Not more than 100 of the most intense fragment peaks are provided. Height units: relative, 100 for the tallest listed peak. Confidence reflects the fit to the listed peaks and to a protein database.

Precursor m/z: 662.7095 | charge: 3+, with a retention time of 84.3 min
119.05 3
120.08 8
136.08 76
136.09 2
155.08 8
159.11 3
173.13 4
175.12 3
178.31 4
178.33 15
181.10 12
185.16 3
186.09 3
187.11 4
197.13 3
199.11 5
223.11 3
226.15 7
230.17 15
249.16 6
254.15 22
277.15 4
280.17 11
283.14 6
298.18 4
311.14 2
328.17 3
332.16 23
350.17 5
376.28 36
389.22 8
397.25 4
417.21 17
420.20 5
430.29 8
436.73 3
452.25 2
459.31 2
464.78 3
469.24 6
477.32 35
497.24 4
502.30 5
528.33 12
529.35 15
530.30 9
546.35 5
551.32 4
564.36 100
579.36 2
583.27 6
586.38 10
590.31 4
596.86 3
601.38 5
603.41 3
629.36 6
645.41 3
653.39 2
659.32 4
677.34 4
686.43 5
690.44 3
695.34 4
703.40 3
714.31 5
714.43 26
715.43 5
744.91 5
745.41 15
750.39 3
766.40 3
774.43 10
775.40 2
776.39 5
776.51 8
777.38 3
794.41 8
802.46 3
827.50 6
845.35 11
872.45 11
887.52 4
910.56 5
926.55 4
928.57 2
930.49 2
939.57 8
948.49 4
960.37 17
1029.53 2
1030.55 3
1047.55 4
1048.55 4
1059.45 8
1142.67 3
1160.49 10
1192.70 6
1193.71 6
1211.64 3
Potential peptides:
1. VSYFPTVPGVYIVSTK(tmt) (99%)
Modifications: a TMT 6/10/11-plex tag on K16; Mass error: -0.5 ppm; Intensity explained: 59%; Backbone bonds with an ion: 11 of 15; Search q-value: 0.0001
Matched peaks: 376.28 = y(1), 477.32 = y(2), 564.36 = y(3), 776.51 = y(5), 939.57 = y(6), 596.86 = y(9)++, 187.11 = b(2), 350.17 = b(3), 497.24 = b(4), 695.34 = b(6), 794.41 = b(7), 948.49 = b(9), 1047.55 = b(10), 459.31 = y(2)-H2O, 546.35 = y(3)-H2O, 645.41 = y(4)-H2O, 332.16 = b(3)-H2O, 677.34 = b(6)-H2O, 776.39 = b(7)-H2O, 1029.53 = b(10)-H2O, 159.11 = a(2), 469.24 = a(4), 155.08 = int PG, 181.10 = int PT-H2O, 197.13 = int VP, 199.11 = int PT, 249.16 = int YI-CO, 254.15 = int VPG, 277.15 = int YI, 280.17 = int PTV-H2O, 283.14 = int YF-CO, 298.18 = int PTV, 311.14 = int YF, 417.21 = int PGVY, 452.25 = int PTVPG, 530.30 = int PGVYI, 551.32 = int PTVPGV, 120.08 = immonium F, 136.08 = immonium Y, 230.17 = cleaved tag, 1030.55 = b(10)-H2O iso1, 1048.55 = b(10) iso1

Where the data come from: Sample species: Homo sapiens. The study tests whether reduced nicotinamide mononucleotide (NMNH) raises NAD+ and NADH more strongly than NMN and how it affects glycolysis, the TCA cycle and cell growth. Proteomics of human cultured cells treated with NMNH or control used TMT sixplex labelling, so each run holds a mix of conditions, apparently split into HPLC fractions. Proteolysis: trypsin. Measured on Orbitrap Fusion Lumos (HCD).